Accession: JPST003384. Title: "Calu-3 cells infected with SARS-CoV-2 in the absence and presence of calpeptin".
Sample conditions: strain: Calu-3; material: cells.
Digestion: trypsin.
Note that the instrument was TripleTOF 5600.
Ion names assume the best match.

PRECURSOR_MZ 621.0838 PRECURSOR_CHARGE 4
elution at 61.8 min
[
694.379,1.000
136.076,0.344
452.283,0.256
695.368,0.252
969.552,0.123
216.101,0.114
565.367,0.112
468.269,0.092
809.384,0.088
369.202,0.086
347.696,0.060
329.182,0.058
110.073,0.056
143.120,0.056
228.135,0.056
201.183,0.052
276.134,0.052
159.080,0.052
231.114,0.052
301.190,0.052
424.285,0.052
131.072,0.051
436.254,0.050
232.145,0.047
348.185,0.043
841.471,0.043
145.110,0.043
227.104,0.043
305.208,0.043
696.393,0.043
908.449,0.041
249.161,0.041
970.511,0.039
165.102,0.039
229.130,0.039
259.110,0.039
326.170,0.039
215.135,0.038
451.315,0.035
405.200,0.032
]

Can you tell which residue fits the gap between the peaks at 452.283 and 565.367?
The step is 113.084; leucine or isoleucine (L/I) has residue mass 113.084 and matches it.

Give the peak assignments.
110.073: immonium H
136.076: immonium Y
216.101: int TGG
228.135: int GGL
232.145: y2
326.170: int PEV
329.182: int LTGG
369.202: y3
405.200: y7(2+)
424.285: a1
452.283: b1
468.269: y4
565.367: b2
809.384: y7
841.471: b4
908.449: y8
969.552: b5

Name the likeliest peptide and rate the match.
[iTRAQ8plex]-FLEFQYLTGGLVDPEVHGR
Estimated confidence: very high

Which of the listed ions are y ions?
y2, y3, y4, y7 and y8.

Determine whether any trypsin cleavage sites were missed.
No missed cleavages.

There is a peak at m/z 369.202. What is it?
The peak at m/z 369.202 comes from y3, that is, the last 3 residues (HGR), charge 1+.